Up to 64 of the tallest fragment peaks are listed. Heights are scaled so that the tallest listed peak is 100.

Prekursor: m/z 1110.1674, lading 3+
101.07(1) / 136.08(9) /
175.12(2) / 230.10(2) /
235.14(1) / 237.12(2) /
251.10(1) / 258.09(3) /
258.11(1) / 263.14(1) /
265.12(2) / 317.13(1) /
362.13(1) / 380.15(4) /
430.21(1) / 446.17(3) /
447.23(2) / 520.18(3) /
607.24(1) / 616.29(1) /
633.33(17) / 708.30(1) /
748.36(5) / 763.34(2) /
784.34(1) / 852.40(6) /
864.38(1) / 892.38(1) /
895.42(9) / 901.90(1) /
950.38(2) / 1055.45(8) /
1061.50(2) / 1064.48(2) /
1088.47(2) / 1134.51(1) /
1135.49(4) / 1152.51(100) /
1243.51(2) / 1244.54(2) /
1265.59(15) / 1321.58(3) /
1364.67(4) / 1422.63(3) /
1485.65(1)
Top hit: GMQELGVHPDQETYTDYVIPC[+57.0215]FDSVNSAR (0.99)
Modifications: carbamidomethylation on C21
Error: -0.3 ppm
Share of listed intensity explained: 92%
Bond coverage: 15 of 28
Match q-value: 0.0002
Order not fixed by the main ion series: G1-Q3, L5-H8, P9-D10, Q11-E12, Y14-Y17, S24-V25, N26-A28
Identified fragments:
101.07  imm. Q
136.08  imm. Y
175.12  y1
230.10  internal-PC[+57.0215]-28
235.14  internal-YV-28
237.12  internal-TY-28
258.09  internal-PC[+57.0215]
263.14  internal-YV
265.12  internal-TY
317.13  b3
362.13  internal-YTD-18
380.15  internal-YTD
430.21  y4-17
446.17  b4
447.23  y4
520.18  internal-PC[+57.0215]FD
633.33  y6
748.36  y7
784.34  b14-18(2+)
852.40  b8
892.38  b16-18(2+)
895.42  y8
1055.45  y9
1064.48  b10
1134.51  y10-18
1135.49  y10-17
1152.51  y10
1265.59  y11
1321.58  b12
1364.67  y12
1422.63  b13

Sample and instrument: Sample conditions: material: cells. The peptides result from digestion with trypsin. Analysis was carried out on Orbitrap Fusion Lumos.